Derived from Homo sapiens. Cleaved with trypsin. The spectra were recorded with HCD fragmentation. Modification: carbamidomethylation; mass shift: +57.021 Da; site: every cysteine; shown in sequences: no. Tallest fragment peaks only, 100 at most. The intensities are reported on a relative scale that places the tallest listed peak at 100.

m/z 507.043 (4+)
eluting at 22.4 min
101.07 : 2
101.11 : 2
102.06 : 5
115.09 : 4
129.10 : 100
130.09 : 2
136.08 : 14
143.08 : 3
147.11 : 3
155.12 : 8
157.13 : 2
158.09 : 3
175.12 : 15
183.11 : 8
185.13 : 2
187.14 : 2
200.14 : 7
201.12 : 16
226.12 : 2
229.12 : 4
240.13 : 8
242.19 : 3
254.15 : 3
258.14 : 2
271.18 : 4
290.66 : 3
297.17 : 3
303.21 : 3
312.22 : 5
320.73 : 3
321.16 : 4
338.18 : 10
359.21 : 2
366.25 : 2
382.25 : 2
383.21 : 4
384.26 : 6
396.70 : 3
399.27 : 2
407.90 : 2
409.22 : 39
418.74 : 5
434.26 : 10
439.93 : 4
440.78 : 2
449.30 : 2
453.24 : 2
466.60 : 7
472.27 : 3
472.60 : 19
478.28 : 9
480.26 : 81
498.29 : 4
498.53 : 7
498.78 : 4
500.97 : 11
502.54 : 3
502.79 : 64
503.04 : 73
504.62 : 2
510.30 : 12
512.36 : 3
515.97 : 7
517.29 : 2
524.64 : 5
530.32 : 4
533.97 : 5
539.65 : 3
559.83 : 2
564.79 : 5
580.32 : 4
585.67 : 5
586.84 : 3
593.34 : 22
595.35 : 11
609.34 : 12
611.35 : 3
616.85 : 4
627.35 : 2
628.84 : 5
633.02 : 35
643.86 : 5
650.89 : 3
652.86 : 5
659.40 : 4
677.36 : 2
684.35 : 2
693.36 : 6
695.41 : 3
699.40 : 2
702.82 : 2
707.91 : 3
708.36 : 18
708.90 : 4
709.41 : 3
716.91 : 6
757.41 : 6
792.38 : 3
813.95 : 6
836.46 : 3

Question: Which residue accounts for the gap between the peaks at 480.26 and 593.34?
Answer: gap=113.08; residue=leucine or isoleucine (L/I); residue mass=113.08

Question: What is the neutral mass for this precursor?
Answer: The calculation (m/z − 1.00728) × 4 returns 2024.143 Da.

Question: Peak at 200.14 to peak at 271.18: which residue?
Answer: The distance between the peaks is 71.04, which fits the residue mass of alanine (A), 71.04.

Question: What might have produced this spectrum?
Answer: {"KAAKLKEKYEKDIAAYR": 0.99}

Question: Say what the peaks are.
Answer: 175.12: y1 +R; 338.18: y2 +Y; 409.22: y3 +A; 480.26: y4 +A; 593.34: y5 +I; 297.17: y5²⁺; 708.36: y6 +D; 836.46: y7 +K; 418.74: y7²⁺; 564.79: y9²⁺ +YE; 628.84: y10²⁺ +K; 693.36: y11²⁺ +E; 757.41: y12²⁺ +K; 813.95: y13²⁺ +L; 585.67: y14³⁺ +K; 609.34: y15³⁺ +A; 633.02: y16³⁺ +A; 200.14: b2 +KA; 271.18: b3 +A; 399.27: b4 +K; 512.36: b5 +L; 320.73: b6²⁺ +K; 449.30: b8²⁺ +EK; 595.35: b10²⁺ +YE; 659.40: b11²⁺ +K; 439.93: b11³⁺; 716.91: b12²⁺ +D; 478.28: b12³⁺; 515.97: b13³⁺ +I; 539.65: b14³⁺ +A; 158.09: y1-NH3; 321.16: y2-NH3; 684.35: y11-H2O²⁺; 183.11: b2-NH3; 254.15: b3-NH3; 382.25: b4-NH3; 312.22: b6-NH3²⁺; 440.78: b8-NH3²⁺; 586.84: b10-NH3²⁺; 650.89: b11-NH3²⁺; 707.91: b12-H2O²⁺; 101.11: a1; 502.54: parent-H2O⁴⁺; 502.79: parent-NH3⁴⁺; 115.09: internal AA-CO; 143.08: internal AA; 157.13: internal IA-CO; 185.13: internal IA; 201.12: internal DI-CO; 229.12: internal DI; 240.13: internal KE-H2O; 242.19: internal KL; 258.14: internal KE; 384.26: internal AAKL; 102.06: imm E; 136.08: imm Y; 503.04: parent-NH3⁴⁺ 13C

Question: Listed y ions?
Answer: y1, y2, y3, y4, y5, y6, y7, y9, y10, y11, y12, y13, y14, y15 and y16.

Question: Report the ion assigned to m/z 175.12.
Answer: Assignment for m/z 175.12: y1, i.e. the last residue (R), charge 1+.

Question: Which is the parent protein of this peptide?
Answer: High mobility group protein B1 (HMGB1, P09429), residues 147 to 163; it is shared, with other genes numbering 1.

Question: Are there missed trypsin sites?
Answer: Missed cleavages: 5; C-terminal to K1, K4, K6, K8 and K11.